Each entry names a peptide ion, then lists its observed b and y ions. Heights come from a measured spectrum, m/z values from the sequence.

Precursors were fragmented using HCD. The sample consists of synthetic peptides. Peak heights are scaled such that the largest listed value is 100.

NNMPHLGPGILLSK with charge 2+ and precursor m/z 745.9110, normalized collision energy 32
147.113 37 y1
229.093 100 b2
234.145 48 y2
347.229 19 y3
360.134 26 b3
460.313 7 y4
517.821 8 y10(2+)
566.348 34 y11(2+)
594.245 10 b5
707.329 8 b6
727.471 17 y7
784.493 67 y8
897.577 28 y9
918.425 8 b9
1031.509 33 b10
1034.636 18 y10
1131.688 66 y11
1144.593 27 b11

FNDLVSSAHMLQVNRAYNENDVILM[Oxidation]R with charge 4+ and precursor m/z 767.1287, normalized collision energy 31
175.119 13 y1
262.119 57 b2
274.665 3 y4(2+)
322.154 5 y2
377.146 100 b3
435.238 15 y3
490.230 14 b4
548.323 21 y4
589.298 4 b5
647.391 13 y5
744.705 18 y18(3+)
755.378 5 y12(2+)
762.418 10 y6
768.384 27 y19(3+)
797.395 7 y20(3+)
812.399 9 y13(2+)
826.406 52 y21(3+)
859.428 39 y22(3+)
861.933 8 y14(2+)
876.461 17 y7
892.449 4 b16(2+)
897.123 16 y23(3+)
925.963 18 y15(2+)
935.465 29 y24(3+)
971.458 4 b9
973.480 22 y25(3+)
982.505 24 y16(2+)
1048.025 22 y17(2+)
1116.554 13 y18(2+)
1119.546 3 y9
1152.073 4 y19(2+)
1195.589 6 y20(2+)
1210.058 4 b21(2+)
1239.105 13 y21(2+)
1288.639 3 y22(2+)

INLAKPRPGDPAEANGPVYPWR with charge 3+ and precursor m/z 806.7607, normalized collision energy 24
175.119 12 y1
228.134 44 b2
341.218 25 b3
409.221 7 y6(2+)
412.255 12 b4
458.251 21 y3
531.806 67 b10(2+)
615.851 6 b12(2+)
621.314 11 y4
678.838 8 y12(2+)
680.373 9 b13(2+)
715.891 10 b14(2+)
772.913 10 b15(2+)
801.423 100 b16(2+)
817.436 14 y6
874.457 13 y7
939.966 25 y17(2+)
988.500 13 y8
1004.013 7 y18(2+)
1039.532 13 y19(2+)
1059.537 12 y9
1096.074 8 y20(2+)
1356.670 17 y12

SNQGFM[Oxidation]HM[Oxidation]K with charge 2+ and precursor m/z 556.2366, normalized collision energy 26
147.113 18 y1
202.082 53 b2
294.148 29 y2
330.141 29 b3
387.162 8 b4
431.207 23 y3
455.699 34 y7(2+)
512.721 27 y8(2+)
534.231 18 b5
578.242 17 y4
725.311 17 y5
782.332 100 y6
818.325 10 b7
910.391 25 y7

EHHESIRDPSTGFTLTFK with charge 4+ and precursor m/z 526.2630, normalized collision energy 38
147.113 85 y1
267.109 92 b2
294.181 74 y2
335.490 7 b8(3+)
395.229 100 y3
404.168 29 b3
502.731 27 b8(2+)
508.313 50 y4
532.246 4 b14(3+)
533.210 5 b4
551.257 6 b9(2+)
594.773 18 b10(2+)
609.361 75 y5
645.297 7 b11(2+)
673.808 27 b12(2+)
756.429 15 y6
813.451 27 y7
914.498 8 y8
1004.454 8 b8

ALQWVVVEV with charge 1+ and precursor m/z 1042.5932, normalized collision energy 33
185.128 11 b2
313.187 100 b3
499.266 36 b4
598.335 34 b5
697.403 18 b6